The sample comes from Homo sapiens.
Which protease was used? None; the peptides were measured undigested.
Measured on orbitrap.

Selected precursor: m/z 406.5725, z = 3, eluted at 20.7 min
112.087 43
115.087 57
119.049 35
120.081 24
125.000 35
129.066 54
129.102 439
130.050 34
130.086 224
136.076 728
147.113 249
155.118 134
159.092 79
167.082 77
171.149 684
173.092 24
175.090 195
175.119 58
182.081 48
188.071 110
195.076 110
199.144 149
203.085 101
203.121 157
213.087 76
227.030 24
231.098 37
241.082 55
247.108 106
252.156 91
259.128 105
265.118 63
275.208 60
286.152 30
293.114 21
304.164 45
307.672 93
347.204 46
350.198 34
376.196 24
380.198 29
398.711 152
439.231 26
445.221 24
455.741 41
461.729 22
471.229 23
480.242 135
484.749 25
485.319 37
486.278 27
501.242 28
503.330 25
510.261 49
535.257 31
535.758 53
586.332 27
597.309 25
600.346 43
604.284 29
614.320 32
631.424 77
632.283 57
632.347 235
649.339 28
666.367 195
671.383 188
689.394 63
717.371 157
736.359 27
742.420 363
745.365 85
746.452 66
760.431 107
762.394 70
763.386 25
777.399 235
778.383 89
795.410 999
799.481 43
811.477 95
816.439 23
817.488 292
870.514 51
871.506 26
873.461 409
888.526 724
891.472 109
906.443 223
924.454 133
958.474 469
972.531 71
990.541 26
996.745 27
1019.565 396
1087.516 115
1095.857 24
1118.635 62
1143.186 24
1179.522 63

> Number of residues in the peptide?
Length: 11 residues.

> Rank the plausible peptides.
VVMAADRSLKK, confident, 99%

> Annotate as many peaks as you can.
112.087 = immonium R-17 | 129.102 = y_1-18 | 130.086 = y_1-17 | 147.113 = y_1 | 171.149 = a_2 | 199.144 = b_2 | 275.208 = y_2 | 485.319 = internal RSLK | 631.424 = y_5 | 746.452 = y_6 | 799.481 = y_7-18 | 817.488 = y_7 | 870.514 = y_8-18 | 871.506 = y_8-17 | 888.526 = y_8 | 1019.565 = y_9 | 1118.635 = y_10
Likely also present: EEYERATRY, 3+, precursor 406.19. Ions: 182.081 = y_1 | 439.231 = y_3 | 666.367 = y_5 | 795.410 = y_6 | 958.474 = y_7 | 1087.516 = y_8